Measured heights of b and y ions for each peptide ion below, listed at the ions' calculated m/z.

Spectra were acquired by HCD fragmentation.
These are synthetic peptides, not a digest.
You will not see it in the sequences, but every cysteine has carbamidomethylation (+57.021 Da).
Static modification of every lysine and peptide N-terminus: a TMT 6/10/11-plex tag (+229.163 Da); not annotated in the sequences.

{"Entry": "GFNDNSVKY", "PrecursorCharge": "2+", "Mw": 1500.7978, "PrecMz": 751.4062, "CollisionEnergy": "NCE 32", "masses": [287.19, 434.26, 539.34, 548.30, 638.41, 660.87, 663.33, 725.44, 777.37, 839.48, 864.40, 954.51, 963.47, 1068.55, 1215.62], "heights": [17, 17, 56, 16, 17, 89, 100, 20, 20, 67, 30, 13, 30, 15, 8], "ann": ["b1", "b2", "y2", "b3", "y3", "b8(2+)", "b4", "y4", "b5", "y5", "b6", "y6", "b7", "y7", "y8"]}

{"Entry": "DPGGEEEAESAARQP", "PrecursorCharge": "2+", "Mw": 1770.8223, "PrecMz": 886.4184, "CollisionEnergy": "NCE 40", "masses": [116.07, 345.20, 400.23, 442.25, 471.27, 499.27, 542.30, 556.29, 629.34, 685.34, 758.38, 764.86, 814.38, 828.89, 829.42, 943.42, 958.46, 1014.46, 1087.50, 1143.50, 1216.54, 1230.53, 1273.57, 1301.57, 1330.59, 1372.61, 1427.64], "heights": [2, 100, 4, 6, 4, 3, 4, 5, 14, 12, 3, 11, 10, 2, 15, 12, 7, 6, 6, 8, 2, 4, 4, 3, 18, 2, 55], "ann": ["y1", "b1", "y3", "b2", "y4", "b3", "y5", "b4", "y6", "b5", "y7", "b13(2+)", "b6", "b14(2+)", "y8", "b7", "y9", "b8", "y10", "b9", "y11", "b10", "y12", "b11", "y13", "b12", "y14"]}

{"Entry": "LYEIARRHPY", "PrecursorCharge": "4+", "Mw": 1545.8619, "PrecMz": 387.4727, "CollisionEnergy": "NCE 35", "masses": [182.08, 279.13, 343.25, 364.70, 377.90, 400.22, 416.19, 456.76, 506.32, 521.28, 566.35, 602.81, 635.36, 728.40], "heights": [5, 48, 100, 2, 3, 21, 3, 40, 30, 40, 11, 3, 11, 6], "ann": ["y1", "y2", "b1", "y5(2+)", "b7(3+)", "y6(2+)", "y3", "y7(2+)", "b2", "y8(2+)", "b7(2+)", "y9(2+)", "b3", "y5"]}

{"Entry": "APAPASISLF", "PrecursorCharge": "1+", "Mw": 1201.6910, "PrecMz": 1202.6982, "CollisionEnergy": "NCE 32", "masses": [279.17, 301.21, 366.20, 398.26, 469.30, 479.29, 566.35, 637.39, 724.42, 734.41, 805.45, 837.50, 902.50, 924.54, 1037.62], "heights": [3, 79, 1, 19, 100, 2, 5, 39, 86, 40, 4, 58, 49, 63, 30], "ann": ["y2", "b1", "y3", "b2", "b3", "y4", "b4", "b5", "b6", "y7", "y8", "b7", "y9", "b8", "b9"]}

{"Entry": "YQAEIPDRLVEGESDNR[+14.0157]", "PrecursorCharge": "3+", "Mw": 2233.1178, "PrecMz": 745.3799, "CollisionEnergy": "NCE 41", "masses": [189.13, 303.18, 393.23, 505.24, 521.29, 592.33, 594.80, 601.82, 634.28, 658.36, 691.30, 700.84, 721.37, 757.38, 772.42, 820.34, 834.46, 919.41, 966.48, 1032.50, 1046.54], "heights": [27, 100, 16, 8, 16, 14, 6, 3, 1, 1, 10, 1, 34, 2, 1, 7, 13, 3, 1, 5, 3], "ann": ["y1", "y2", "b1", "y4", "b2", "b3", "y10(2+)", "b8(2+)", "y5", "b9(2+)", "y6", "y12(2+)", "b4", "y13(2+)", "b11(2+)", "y7", "b5", "y8", "b15(2+)", "y9", "b7"]}

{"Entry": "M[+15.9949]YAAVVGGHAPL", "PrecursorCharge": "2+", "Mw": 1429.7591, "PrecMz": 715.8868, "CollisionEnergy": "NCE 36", "masses": [132.10, 229.15, 300.19, 377.21, 437.25, 494.27, 540.27, 551.29, 566.29, 601.81, 611.31, 650.36, 682.34, 781.41, 880.48, 937.50, 994.52, 1131.58], "heights": [1, 100, 13, 13, 6, 1, 6, 1, 56, 12, 13, 2, 43, 60, 30, 21, 80, 4], "ann": ["y1", "y2", "y3", "b1", "y4", "y5", "b2", "y6", "b9(2+)", "b10(2+)", "b3", "y7", "b4", "b5", "b6", "b7", "b8", "b9"]}

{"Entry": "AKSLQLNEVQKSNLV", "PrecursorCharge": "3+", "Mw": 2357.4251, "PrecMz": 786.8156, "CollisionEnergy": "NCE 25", "masses": [493.82, 550.37, 607.39, 671.91, 721.44, 785.47, 789.50, 917.56], "heights": [50, 50, 25, 100, 100, 50, 25, 50], "ann": ["b5(2+)", "b6(2+)", "b7(2+)", "b8(2+)", "b9(2+)", "b10(2+)", "y5", "y6"]}

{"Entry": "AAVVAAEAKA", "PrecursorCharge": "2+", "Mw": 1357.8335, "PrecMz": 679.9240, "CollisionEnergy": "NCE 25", "masses": [301.21, 372.24, 447.31, 471.31, 518.35, 570.38, 635.40, 641.42, 647.39, 712.46, 718.43, 789.47, 841.50, 888.54, 912.54, 987.60, 1058.64], "heights": [35, 43, 19, 100, 48, 74, 98, 44, 34, 29, 46, 77, 37, 55, 11, 26, 18], "ann": ["b1", "b2", "y2", "b3", "y3", "b4", "b9(2+)", "b5", "y4", "b6", "y5", "y6", "b7", "y7", "b8", "y8", "y9"]}

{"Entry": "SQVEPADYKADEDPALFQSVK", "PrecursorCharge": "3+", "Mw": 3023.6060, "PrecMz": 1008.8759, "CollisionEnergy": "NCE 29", "masses": [317.20, 376.28, 445.26, 475.34, 544.33, 562.38, 673.37, 690.43, 738.91, 774.43, 831.94, 837.50, 841.46, 896.46, 950.59, 953.98, 956.49, 1002.50, 1021.62, 1035.07, 1038.02, 1092.58, 1094.56, 1118.68, 1168.10, 1176.63, 1232.13, 1233.70, 1241.15, 1275.64, 1290.68, 1362.75, 1477.77, 1548.81, 1906.94], "heights": [7, 21, 9, 6, 11, 13, 28, 10, 8, 7, 27, 13, 2, 8, 6, 100, 28, 3, 2, 22, 9, 2, 10, 70, 5, 16, 4, 4, 7, 3, 3, 11, 3, 4, 3], "ann": ["b1", "y1", "b2", "y2", "b3", "y3", "b4", "y4", "b9(2+)", "b10(2+)", "b11(2+)", "y5", "b6", "b12(2+)", "y6", "b13(2+)", "b7", "b14(2+)", "y7", "y14(2+)", "b15(2+)", "y15(2+)", "b16(2+)", "y8", "b17(2+)", "y17(2+)", "b18(2+)", "y9", "y18(2+)", "b19(2+)", "y19(2+)", "y10", "y11", "y12", "b13"]}

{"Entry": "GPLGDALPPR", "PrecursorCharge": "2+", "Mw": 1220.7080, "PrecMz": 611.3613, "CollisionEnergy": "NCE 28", "masses": [175.12, 272.17, 287.19, 369.22, 468.27, 482.31, 497.33, 553.35, 554.35, 668.37, 669.38, 725.39, 740.41, 838.48, 853.50, 935.53], "heights": [16, 5, 21, 33, 2, 4, 5, 100, 24, 5, 84, 5, 17, 9, 43, 9], "ann": ["y1", "y2", "b1", "y3", "y9(2+)", "y4", "b3", "y5", "b4", "y6", "b5", "y7", "b6", "y8", "b7", "y9"]}

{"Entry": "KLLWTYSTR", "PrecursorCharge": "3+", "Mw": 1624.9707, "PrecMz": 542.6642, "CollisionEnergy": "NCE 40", "masses": [175.12, 276.17, 294.22, 350.76, 363.20, 407.30, 500.34, 526.26, 550.87, 587.43, 627.31, 632.40, 675.91, 700.51, 726.44, 813.39, 813.60, 926.47, 999.68, 1039.56, 1100.72], "heights": [78, 9, 66, 86, 12, 100, 50, 19, 83, 10, 37, 21, 18, 5, 13, 40, 7, 15, 1, 13, 1], "ann": ["y1", "y2", "b1(2+)", "b2(2+)", "y3", "b3(2+)", "b4(2+)", "y4", "b5(2+)", "b1", "y5", "b6(2+)", "b7(2+)", "b2", "b8(2+)", "y6", "b3", "y7", "b4", "y8", "b5"]}

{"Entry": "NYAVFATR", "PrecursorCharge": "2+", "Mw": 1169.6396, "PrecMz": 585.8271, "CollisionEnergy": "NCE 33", "masses": [175.12, 276.17, 344.21, 347.20, 494.27, 507.28, 578.31, 593.34, 664.38, 677.38, 824.45, 827.44, 895.49, 996.54], "heights": [95, 9, 40, 6, 12, 27, 69, 13, 31, 100, 67, 33, 49, 26], "ann": ["y1", "y2", "b1", "y3", "y4", "b2", "b3", "y5", "y6", "b4", "b5", "y7", "b6", "b7"]}